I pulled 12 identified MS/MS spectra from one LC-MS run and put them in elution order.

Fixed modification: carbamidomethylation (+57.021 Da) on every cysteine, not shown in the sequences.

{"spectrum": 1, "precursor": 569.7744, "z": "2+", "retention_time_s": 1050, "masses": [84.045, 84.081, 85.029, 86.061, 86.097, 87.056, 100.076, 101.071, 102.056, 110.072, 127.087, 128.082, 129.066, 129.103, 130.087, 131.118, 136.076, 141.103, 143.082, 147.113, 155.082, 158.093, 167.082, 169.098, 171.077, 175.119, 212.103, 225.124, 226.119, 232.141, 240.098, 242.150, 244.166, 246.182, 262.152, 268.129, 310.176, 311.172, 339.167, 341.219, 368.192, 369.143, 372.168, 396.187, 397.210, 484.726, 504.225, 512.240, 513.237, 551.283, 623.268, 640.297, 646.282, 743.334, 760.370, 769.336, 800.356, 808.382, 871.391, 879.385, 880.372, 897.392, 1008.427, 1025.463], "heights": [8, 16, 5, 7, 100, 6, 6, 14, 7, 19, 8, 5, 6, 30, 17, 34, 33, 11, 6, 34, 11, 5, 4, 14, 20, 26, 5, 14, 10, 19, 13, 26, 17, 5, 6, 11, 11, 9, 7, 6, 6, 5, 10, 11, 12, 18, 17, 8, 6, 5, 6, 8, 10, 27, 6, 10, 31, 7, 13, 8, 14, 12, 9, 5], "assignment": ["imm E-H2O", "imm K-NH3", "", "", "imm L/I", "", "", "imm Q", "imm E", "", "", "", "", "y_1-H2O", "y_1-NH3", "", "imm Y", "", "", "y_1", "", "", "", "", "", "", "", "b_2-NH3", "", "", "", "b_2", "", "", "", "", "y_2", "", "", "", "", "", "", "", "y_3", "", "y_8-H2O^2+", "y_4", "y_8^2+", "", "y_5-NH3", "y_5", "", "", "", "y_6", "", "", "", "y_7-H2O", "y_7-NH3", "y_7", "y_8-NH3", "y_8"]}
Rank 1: IQQEQDSYK
Estimated probability: 99%
Precursor mass error: +3.5 ppm
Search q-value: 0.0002
Neutral mass: 1137.534 Da

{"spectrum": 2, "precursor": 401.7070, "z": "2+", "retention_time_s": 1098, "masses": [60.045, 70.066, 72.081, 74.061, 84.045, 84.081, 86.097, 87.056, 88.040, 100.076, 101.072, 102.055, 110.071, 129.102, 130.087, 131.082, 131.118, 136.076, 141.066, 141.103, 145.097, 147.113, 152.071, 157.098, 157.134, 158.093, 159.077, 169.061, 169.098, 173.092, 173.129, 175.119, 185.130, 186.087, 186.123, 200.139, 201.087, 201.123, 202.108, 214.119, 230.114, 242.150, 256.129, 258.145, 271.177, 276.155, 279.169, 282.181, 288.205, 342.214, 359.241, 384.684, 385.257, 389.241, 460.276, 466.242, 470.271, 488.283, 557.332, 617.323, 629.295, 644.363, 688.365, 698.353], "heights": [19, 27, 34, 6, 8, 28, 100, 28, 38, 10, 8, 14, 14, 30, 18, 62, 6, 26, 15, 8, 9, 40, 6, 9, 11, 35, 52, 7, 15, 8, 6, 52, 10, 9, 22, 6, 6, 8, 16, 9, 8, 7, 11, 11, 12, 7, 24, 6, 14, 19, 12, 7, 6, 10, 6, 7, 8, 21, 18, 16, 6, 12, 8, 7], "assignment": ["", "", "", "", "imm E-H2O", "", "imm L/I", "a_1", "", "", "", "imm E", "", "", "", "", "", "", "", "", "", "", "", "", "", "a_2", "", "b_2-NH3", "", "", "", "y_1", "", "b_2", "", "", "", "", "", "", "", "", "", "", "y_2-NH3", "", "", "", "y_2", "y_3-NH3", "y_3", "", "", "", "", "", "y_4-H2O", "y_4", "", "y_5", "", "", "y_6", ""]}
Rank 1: NAEEALR
Estimated probability: 99%
Precursor mass error: +1.7 ppm
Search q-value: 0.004
Neutral mass: 801.399 Da

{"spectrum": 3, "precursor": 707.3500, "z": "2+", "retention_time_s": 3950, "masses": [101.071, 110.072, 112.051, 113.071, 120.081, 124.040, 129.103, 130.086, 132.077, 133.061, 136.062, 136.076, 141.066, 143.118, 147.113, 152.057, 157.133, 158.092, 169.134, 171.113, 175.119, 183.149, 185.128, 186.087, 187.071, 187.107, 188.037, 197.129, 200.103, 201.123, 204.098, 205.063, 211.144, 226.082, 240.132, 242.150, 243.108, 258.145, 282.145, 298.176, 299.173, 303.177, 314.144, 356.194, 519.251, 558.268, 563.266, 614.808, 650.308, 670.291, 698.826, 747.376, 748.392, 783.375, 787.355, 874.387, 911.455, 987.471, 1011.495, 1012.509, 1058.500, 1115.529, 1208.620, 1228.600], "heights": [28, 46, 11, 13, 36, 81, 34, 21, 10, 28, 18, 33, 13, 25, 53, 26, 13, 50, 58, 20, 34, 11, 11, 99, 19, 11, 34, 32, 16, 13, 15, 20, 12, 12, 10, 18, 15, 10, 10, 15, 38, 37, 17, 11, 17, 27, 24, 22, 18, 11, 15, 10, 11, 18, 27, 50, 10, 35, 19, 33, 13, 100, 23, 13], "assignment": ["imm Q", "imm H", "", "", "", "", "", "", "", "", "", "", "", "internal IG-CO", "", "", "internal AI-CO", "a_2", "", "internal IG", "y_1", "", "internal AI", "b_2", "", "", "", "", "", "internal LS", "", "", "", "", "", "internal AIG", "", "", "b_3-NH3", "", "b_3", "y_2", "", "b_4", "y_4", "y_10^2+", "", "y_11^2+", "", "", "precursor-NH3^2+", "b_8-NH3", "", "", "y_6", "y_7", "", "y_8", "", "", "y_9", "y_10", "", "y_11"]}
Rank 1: NAIGALSHMSEQR
Estimated probability: 99%
Precursor mass error: +1.7 ppm
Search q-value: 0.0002
Neutral mass: 1412.685 Da

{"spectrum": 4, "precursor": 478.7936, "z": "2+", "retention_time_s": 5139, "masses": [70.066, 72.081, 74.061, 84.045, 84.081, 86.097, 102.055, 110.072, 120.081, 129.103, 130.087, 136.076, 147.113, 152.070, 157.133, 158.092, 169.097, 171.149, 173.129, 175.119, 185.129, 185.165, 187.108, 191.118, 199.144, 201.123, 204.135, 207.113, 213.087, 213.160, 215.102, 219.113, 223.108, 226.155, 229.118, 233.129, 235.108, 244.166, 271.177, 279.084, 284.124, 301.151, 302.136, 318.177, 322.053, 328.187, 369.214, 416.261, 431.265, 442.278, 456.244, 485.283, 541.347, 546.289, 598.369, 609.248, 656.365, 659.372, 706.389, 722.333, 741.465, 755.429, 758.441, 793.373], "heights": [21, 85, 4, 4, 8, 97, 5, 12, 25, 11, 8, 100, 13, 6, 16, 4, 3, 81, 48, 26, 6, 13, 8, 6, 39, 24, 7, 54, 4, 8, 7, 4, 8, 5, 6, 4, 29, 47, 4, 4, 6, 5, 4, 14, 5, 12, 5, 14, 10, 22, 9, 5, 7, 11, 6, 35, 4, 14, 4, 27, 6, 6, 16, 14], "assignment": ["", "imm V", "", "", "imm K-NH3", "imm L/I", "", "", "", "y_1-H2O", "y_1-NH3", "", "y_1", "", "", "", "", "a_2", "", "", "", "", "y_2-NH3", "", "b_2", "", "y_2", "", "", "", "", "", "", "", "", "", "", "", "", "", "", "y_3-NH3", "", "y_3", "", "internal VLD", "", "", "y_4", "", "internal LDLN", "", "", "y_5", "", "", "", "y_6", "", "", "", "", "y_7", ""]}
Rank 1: VVVLDLNGK
Estimated probability: 99%
Precursor mass error: +2.5 ppm
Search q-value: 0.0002
Neutral mass: 955.573 Da

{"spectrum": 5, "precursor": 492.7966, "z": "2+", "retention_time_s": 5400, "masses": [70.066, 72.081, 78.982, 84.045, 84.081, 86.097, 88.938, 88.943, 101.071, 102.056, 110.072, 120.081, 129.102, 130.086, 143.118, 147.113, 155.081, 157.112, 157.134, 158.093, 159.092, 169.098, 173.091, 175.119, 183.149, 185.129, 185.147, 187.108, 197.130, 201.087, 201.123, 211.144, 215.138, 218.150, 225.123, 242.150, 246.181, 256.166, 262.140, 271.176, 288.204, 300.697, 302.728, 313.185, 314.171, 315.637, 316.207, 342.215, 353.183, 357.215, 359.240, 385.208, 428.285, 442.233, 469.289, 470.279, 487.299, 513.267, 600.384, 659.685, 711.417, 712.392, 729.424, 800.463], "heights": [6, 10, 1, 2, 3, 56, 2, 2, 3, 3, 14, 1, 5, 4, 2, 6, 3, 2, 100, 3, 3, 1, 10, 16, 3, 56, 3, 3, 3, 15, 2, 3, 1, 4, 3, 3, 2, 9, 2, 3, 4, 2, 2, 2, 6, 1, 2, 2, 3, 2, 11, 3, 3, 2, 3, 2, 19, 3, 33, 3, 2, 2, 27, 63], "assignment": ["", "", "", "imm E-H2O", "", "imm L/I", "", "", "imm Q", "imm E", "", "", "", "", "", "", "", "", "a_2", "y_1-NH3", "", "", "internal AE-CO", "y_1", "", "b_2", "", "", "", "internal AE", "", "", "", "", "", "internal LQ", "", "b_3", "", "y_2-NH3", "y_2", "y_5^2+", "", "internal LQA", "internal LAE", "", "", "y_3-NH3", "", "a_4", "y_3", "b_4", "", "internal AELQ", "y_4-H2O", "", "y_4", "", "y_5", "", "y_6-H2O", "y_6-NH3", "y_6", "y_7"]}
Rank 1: ALAELQALR
Estimated probability: 99%
Precursor mass error: +2.3 ppm
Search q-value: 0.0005
Neutral mass: 983.579 Da

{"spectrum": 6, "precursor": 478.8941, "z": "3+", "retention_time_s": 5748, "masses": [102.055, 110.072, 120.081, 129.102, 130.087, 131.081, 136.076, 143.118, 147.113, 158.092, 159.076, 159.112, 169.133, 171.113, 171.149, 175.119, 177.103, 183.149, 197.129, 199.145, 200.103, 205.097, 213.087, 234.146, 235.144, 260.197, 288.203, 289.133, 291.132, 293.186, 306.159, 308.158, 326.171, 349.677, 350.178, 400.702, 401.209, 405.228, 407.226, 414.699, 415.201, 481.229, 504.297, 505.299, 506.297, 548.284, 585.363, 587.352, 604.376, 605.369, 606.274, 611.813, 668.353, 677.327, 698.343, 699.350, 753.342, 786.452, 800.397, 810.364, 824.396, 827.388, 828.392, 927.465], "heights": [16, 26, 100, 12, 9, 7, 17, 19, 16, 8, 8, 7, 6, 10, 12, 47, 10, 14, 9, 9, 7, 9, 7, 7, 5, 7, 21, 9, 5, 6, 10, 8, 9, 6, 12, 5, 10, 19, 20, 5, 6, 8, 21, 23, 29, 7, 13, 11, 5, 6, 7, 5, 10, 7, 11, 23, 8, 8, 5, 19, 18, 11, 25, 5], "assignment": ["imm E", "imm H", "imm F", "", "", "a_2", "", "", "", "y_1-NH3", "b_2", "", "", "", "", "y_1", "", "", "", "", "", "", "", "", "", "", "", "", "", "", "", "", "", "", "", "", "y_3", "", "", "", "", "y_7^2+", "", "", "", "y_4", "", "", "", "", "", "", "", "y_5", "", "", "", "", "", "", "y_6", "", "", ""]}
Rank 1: TGSDLHFEFPER
Estimated probability: 99%
Precursor mass error: +2.0 ppm
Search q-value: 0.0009
Neutral mass: 1433.660 Da

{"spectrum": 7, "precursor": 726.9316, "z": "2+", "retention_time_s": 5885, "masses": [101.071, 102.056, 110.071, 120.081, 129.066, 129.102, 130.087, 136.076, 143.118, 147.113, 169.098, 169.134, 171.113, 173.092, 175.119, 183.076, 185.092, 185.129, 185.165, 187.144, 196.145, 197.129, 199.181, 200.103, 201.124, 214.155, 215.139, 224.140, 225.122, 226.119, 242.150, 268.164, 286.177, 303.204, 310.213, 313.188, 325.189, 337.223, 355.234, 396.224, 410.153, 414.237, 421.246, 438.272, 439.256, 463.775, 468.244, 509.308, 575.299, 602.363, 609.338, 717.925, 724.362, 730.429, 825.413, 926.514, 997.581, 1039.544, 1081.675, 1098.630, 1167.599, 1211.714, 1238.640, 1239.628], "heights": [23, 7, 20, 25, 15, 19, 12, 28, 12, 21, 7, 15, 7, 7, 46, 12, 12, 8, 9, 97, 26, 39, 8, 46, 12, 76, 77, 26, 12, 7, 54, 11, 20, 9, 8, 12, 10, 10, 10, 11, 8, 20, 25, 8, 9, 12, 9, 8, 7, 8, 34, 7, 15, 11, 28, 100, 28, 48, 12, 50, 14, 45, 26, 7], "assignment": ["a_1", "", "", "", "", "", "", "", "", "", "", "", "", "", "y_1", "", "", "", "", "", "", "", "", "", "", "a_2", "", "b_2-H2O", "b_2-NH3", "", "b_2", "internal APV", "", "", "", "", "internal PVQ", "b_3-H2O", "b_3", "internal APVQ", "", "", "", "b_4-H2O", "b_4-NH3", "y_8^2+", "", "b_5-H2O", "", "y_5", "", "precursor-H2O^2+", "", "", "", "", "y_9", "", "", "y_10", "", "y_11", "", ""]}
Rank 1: QIITAPVQSQVIR
Estimated probability: 99%
Precursor mass error: +1.8 ppm
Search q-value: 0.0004
Neutral mass: 1451.849 Da
Looks chimeric with: TLAQITTDSAIYR/2 at m/z 726.89, with b_2 215.139, b_3 286.177, b_4 414.237, y_5 609.338, y_6 724.362, y_7 825.413, y_9 1039.544, y_10 1167.599, y_11 1238.640

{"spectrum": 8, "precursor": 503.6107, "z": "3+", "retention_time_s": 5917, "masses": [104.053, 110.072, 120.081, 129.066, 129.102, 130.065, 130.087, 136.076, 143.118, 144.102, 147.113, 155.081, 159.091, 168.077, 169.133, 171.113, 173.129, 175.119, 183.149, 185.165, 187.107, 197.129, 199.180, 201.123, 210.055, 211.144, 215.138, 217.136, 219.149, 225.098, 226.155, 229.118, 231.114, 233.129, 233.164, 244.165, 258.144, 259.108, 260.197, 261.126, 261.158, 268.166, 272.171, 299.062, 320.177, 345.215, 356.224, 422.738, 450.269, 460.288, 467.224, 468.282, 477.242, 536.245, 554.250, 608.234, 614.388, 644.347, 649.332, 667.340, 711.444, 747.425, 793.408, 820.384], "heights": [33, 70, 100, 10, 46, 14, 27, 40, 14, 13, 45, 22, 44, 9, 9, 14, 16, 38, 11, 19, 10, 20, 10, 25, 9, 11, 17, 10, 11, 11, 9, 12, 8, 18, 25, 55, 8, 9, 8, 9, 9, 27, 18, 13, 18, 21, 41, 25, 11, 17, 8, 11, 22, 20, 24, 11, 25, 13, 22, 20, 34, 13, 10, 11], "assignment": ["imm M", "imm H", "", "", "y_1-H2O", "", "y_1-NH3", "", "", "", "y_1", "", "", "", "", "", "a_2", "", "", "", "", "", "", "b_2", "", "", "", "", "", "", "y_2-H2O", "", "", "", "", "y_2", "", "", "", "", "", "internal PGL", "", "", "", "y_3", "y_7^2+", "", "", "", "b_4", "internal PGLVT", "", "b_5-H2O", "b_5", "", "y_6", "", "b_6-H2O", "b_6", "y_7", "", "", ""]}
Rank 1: ISEHSLMPGLVTPK
Estimated probability: 99%
Precursor mass error: +2.3 ppm
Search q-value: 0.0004
Neutral mass: 1507.810 Da

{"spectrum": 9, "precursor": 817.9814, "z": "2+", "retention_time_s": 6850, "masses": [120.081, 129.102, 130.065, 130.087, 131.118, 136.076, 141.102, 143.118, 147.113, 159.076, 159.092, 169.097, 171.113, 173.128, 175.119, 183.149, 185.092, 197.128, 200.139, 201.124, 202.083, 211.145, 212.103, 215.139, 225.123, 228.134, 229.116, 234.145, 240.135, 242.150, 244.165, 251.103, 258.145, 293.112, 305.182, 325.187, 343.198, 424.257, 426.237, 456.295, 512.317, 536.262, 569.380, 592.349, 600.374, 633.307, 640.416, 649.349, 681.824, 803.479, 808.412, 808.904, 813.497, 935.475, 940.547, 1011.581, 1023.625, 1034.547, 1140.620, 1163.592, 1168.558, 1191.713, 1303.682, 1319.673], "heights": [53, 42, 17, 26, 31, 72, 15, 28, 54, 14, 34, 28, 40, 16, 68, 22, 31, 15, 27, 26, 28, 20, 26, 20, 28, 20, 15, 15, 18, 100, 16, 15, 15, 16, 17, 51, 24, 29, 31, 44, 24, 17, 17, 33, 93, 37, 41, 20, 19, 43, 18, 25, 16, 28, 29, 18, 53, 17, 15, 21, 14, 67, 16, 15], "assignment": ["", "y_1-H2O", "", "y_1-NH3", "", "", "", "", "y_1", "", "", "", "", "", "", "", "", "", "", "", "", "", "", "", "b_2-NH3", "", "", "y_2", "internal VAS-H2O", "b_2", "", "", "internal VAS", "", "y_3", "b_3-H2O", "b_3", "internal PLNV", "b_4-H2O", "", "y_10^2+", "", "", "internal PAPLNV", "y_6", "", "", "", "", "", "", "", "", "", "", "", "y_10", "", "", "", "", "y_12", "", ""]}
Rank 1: IQTTPAPLNVPVVASK
Estimated probability: 99%
Precursor mass error: +4.9 ppm
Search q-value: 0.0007
Neutral mass: 1633.948 Da

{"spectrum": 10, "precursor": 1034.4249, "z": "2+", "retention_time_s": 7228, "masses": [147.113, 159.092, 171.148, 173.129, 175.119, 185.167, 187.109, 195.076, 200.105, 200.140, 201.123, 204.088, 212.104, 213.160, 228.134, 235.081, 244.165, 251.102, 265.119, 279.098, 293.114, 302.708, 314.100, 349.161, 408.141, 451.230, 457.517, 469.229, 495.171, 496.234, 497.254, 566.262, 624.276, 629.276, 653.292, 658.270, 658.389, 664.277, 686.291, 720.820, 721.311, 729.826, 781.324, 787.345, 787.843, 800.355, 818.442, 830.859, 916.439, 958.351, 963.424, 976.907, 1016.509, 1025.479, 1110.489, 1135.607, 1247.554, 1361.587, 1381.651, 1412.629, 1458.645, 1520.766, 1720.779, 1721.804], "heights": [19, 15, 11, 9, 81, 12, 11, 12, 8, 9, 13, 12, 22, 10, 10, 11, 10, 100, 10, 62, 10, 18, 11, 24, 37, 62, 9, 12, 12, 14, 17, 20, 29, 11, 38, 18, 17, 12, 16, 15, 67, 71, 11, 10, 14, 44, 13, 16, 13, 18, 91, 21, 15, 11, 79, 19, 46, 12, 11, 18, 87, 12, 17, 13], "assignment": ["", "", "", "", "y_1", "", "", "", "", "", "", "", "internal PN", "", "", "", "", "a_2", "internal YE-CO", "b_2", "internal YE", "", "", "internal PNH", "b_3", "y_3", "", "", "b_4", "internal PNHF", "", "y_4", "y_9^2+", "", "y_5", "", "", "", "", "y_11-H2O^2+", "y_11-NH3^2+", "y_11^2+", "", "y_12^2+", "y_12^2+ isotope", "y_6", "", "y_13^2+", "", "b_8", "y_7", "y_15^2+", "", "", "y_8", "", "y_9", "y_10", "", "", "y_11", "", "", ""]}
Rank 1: DYESDPNHFYFSDFER
Estimated probability: 99%
Precursor mass error: +3.4 ppm
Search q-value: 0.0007
Neutral mass: 2066.835 Da

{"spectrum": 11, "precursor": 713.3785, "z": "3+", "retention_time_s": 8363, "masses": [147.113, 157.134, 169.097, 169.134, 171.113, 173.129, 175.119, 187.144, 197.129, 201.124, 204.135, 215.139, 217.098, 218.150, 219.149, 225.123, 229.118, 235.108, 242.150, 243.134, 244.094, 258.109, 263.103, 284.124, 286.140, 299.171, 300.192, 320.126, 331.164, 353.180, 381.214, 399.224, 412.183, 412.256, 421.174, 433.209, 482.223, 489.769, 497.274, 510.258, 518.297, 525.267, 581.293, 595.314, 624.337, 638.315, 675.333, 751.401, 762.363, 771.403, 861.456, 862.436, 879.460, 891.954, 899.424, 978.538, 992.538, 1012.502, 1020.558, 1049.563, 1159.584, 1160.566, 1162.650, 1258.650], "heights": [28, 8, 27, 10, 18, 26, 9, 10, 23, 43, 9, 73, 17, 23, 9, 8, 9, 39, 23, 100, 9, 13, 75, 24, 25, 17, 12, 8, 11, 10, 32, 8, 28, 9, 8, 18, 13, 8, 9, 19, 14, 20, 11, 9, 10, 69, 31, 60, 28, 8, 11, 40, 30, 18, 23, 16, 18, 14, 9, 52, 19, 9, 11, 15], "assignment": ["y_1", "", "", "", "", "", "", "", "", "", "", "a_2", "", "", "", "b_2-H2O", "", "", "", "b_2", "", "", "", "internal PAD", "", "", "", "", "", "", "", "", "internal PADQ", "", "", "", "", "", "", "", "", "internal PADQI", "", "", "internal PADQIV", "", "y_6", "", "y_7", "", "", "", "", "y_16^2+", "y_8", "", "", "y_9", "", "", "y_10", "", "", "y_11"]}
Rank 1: LELPADQIVFLHSPSDTQK
Estimated probability: 99%
Precursor mass error: +3.8 ppm
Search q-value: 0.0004
Neutral mass: 2137.114 Da

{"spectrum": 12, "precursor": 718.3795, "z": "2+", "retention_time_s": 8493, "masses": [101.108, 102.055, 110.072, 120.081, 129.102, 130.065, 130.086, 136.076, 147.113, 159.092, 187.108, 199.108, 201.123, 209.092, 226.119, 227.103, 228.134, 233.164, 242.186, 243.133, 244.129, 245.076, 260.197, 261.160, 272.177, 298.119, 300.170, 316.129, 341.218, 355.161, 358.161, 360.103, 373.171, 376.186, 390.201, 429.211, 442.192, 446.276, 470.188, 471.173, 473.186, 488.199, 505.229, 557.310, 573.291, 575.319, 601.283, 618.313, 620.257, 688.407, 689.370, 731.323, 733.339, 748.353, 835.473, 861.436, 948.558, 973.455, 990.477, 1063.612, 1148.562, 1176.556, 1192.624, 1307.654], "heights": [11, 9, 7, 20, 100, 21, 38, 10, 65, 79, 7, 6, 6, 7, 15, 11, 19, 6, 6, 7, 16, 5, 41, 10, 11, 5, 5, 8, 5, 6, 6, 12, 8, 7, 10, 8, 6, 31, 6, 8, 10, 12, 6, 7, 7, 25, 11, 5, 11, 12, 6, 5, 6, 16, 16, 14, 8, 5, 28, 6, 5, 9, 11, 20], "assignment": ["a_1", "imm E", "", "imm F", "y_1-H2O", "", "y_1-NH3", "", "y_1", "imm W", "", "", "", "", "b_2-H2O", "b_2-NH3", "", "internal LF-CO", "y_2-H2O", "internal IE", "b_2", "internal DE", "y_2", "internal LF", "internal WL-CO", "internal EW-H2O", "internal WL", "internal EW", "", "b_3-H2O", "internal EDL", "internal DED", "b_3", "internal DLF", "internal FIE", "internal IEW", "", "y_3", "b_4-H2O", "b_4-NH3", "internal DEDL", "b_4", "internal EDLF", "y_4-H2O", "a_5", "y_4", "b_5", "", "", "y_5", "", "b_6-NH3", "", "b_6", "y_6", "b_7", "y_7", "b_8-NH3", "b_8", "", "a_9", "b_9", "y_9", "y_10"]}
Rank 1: KDEDLFIEWLK
Estimated probability: 99%
Precursor mass error: +3.5 ppm
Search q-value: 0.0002
Neutral mass: 1434.744 Da

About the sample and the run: The study's record names Caenorhabditis elegans and Homo sapiens. Digestion: trypsin. MS instrument: Q Exactive HF | fragmentation: HCD.